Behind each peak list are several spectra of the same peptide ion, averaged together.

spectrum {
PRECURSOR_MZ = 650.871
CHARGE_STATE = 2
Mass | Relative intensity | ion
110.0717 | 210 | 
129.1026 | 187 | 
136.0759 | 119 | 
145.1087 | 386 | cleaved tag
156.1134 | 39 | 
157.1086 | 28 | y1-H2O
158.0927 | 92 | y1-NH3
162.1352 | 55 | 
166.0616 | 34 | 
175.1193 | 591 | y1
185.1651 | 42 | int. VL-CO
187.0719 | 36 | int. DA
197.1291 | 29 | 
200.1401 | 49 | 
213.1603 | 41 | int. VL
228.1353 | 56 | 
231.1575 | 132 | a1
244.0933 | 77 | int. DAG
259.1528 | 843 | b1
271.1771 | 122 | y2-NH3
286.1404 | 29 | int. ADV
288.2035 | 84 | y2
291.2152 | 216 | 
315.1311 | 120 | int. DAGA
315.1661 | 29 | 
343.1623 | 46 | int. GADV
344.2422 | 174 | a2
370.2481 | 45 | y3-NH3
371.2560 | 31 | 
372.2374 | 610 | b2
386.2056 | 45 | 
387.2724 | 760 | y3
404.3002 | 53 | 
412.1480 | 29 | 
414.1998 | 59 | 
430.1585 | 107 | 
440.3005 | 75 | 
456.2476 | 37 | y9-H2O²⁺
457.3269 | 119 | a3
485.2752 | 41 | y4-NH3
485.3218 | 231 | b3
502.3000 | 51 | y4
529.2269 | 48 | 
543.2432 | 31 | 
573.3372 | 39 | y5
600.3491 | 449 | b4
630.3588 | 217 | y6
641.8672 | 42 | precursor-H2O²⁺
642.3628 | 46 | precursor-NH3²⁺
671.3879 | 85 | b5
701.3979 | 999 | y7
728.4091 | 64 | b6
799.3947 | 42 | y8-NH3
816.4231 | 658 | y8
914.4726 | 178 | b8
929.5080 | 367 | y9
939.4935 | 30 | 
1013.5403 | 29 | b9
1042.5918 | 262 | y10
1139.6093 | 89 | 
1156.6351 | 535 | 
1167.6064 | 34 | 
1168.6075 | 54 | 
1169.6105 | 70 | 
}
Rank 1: [iTRAQ4plex]-NLIDAGADVLR - secure, 99%
Modifications: an iTRAQ 4-plex tag on the N-terminus
Calculated monoisotopic mass: 1299.7268 Da
Share of listed intensity explained: 78%
Bond coverage: 10 of 10

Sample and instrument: The analysed material came from Plasmodium falciparum. These are HCD spectra.